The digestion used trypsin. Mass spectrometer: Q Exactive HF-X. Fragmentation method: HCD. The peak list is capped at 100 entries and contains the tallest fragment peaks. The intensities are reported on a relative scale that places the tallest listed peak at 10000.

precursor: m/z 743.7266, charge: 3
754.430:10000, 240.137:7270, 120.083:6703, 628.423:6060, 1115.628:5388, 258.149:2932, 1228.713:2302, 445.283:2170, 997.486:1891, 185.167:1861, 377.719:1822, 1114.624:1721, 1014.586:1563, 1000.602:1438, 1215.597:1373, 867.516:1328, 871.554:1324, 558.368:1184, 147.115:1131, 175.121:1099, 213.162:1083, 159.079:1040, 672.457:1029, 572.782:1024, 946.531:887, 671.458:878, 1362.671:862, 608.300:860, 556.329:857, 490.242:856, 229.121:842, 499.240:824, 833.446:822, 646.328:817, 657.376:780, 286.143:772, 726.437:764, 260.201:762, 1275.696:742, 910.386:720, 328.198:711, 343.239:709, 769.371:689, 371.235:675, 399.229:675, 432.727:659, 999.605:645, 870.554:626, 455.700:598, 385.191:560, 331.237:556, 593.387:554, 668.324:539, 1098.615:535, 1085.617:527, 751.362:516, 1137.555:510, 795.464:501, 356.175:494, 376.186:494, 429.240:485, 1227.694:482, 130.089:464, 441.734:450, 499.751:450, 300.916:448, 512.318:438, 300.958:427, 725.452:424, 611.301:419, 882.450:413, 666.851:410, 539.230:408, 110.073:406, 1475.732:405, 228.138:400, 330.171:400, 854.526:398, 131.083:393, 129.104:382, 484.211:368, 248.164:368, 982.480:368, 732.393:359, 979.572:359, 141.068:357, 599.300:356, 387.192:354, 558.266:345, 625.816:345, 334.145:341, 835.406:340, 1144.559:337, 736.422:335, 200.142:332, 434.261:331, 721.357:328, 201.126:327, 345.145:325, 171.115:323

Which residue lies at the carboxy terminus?
Arginine [R].

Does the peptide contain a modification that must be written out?
No, there is none to report.

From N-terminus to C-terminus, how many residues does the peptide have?
Residue count: 22.

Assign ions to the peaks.
175.121 [y1 +R]; 556.329 [y6]; 657.376 [y7 +T]; 754.430 [y8 +P]; 377.719 [y8 2+]; 867.516 [y9 +L]; 434.261 [y9 2+]; 1014.586 [y10 +F]; 1085.617 [y11 +A]; 356.175 [b3 +HFA]; 611.301 [b6 +PSA]; 668.324 [b7 +G]; 769.371 [b8 +T]; 385.191 [b8 2+]; 882.450 [b9 +I]; 441.734 [b9 2+]; 997.486 [b10 +D]; 1144.559 [b11 +F]; 572.782 [b11 2+]; 1215.597 [b12 +A]; 608.300 [b12 2+]; 1362.671 [b13 +F]; 328.198 [y3-NH3]; 736.422 [y8-H2O]; 751.362 [b8-H2O]; 376.186 [b8-H2O 2+]; 432.727 [b9-H2O 2+]; 490.242 [b10-H2O 2+]; 599.300 [b12-H2O 2+]; 330.171 [int TID]; 334.145 [int DFA]; 387.192 [int GTID]; 110.073 [imm. H]; 120.083 [imm. F]

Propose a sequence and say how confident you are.
HFAPSAGTIDFAFLPTGGPGIR
Confidence: secure
Apparently also in the isolation window: GTVIDEQALINALK, charge 2, m/z 742.93; its peaks: 147.115 [y1]; 159.079 [b2]; 258.149 [b3]; 260.201 [y2]; 331.237 [y3]; 371.235 [b4]; 445.283 [y4]; 558.368 [y5]; 671.458 [y6]; 870.554 [y8]; 1114.624 [y10]